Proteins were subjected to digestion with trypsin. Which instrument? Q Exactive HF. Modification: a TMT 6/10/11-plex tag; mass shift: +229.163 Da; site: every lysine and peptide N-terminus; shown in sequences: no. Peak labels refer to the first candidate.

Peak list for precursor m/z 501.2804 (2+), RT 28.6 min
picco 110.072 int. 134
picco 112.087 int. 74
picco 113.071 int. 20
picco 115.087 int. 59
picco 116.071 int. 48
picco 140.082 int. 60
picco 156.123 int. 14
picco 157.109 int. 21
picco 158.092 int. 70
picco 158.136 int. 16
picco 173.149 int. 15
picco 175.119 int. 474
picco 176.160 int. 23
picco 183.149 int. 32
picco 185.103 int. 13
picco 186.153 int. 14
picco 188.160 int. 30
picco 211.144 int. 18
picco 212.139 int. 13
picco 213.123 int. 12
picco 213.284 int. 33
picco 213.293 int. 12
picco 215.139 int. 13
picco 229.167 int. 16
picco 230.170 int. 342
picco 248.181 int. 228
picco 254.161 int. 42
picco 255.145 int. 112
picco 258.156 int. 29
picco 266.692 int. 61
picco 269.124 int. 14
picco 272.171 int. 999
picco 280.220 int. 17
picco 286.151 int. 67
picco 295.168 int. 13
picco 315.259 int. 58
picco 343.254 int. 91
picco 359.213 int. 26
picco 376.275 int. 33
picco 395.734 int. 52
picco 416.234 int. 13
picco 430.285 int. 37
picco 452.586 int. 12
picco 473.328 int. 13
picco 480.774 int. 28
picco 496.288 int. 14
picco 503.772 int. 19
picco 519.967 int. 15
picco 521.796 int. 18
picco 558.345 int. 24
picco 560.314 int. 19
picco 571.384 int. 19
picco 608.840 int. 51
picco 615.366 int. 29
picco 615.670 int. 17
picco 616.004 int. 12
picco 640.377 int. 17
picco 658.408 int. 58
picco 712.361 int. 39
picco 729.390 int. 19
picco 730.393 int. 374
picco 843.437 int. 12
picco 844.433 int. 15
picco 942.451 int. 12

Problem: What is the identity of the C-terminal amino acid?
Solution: R (arginine).

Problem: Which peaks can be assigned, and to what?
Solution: y1 +R = 175.119, y2 +P = 272.171, b1 +L = 343.254, b2 +S = 430.285, b3 +Q = 558.345, b4 +G = 615.366, b5 +D = 730.393, y1-18 = 157.109, y1-17 = 158.092, y2-18 = 254.161, y2-17 = 255.145, a1 = 315.259, imm. R-17 = 112.087, cleaved tag = 230.170

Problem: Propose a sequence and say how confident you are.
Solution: {"LSQGDPR": "99%"}

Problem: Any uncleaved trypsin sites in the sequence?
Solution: None present.

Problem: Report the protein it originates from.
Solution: Hypoxia inducible factor 1 subunit alpha inhibitor (HIF1AN, F6WTY0), residues 45 to 51.

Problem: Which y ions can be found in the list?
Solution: y1 and y2.